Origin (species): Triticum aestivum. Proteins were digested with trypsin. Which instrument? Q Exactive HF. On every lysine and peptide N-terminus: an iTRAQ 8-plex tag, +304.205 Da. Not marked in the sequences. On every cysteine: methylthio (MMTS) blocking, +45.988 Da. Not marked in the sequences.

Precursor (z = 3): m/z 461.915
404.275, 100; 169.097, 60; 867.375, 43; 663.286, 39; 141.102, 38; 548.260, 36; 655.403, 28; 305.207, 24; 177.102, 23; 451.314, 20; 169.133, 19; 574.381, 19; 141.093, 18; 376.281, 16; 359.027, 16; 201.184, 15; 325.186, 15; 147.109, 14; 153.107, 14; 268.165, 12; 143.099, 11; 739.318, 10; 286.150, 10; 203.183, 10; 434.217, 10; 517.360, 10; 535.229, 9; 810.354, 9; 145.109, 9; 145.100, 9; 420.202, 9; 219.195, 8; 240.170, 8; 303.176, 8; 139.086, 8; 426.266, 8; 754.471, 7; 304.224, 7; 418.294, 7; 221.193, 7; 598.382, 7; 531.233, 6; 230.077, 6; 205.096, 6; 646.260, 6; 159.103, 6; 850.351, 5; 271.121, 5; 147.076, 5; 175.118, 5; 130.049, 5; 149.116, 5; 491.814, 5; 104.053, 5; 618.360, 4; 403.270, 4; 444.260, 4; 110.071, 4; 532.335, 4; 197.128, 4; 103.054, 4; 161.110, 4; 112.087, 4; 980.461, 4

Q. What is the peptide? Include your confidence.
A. VIGFDNMRQ
Conf.: secure

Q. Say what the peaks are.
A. b1 (404.275), y7 (867.375), y5 (663.286), y4 (548.260), b3 (574.381), a1 (376.281), y2-NH3 (286.150), y3 (434.217), b2 (517.360), y6 (810.354), y2 (303.176), y4-NH3 (531.233), y5-NH3 (646.260), y7-NH3 (850.351), y1 (147.076), y1-NH3 (130.049), immonium M (104.053), immonium R-NH3 (112.087), y8 (980.461)

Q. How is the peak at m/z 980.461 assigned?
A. Ion: y8. m/z: 980.461. Corresponds to the last 8 residues (IGFDNMRQ), charge 1+.

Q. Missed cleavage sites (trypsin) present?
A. Count: 1. Location: after R8.